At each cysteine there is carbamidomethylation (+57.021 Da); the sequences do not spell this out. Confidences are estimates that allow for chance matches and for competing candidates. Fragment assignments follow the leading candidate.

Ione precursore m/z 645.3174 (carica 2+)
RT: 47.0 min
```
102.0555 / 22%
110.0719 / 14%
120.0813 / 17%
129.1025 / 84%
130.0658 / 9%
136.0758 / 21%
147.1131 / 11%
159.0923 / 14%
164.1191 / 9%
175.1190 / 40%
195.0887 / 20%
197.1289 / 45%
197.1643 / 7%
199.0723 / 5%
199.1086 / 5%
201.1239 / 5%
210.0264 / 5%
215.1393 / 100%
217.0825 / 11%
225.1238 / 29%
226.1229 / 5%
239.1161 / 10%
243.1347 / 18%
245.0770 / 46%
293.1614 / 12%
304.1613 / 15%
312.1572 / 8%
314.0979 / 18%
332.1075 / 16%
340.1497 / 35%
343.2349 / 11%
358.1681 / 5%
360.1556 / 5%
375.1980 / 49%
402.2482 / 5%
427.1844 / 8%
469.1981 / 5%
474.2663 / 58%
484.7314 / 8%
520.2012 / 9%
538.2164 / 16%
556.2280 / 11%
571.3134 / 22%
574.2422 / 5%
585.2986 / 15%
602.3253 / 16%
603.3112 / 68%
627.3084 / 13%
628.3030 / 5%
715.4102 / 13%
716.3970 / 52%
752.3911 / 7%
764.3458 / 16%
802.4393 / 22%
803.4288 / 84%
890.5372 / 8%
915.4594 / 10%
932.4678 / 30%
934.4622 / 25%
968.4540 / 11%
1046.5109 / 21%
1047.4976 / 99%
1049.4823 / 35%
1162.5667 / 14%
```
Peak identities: y1 (175.1190), y2 (304.1613), y3 (375.1980), y4 (474.2663), y5 (603.3112), y6 (716.3970), y7 (803.4288), y8 (932.4678), y9 (1047.4976), b2 (243.1347), b5 (574.2422), y3-NH3 (358.1681), y5-H2O (585.2986), b2-H2O (225.1238), b3-H2O (340.1497), b4-H2O (469.1981), b5-H2O (556.2280), b9-H2O (968.4540), a1 (102.0555), a2 (215.1393), ES-H2O internal (199.0723), SL internal (201.1239), ES internal (217.0825), DE internal (245.0770), DES-H2O internal (314.0979), DES internal (332.1075)
Possible identities:
1. ELDESLQ[+0.9840]VAER | near certain, 98%
Mods: deamidation on Q7 | Chemical formula: C53H88N14O23 | Taxon: Homo sapiens | Observed mass: 1288.620 Da | Order not shown by the fragments: E1-L2

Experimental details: The origin of the sample is Homo sapiens. Sample conditions: material: depleted plasma; treatment: adalimumab; clinical group: axial spondyloarthritis, non-responder. Digestion: trypsin. Instrument of acquisition: Q Exactive HF.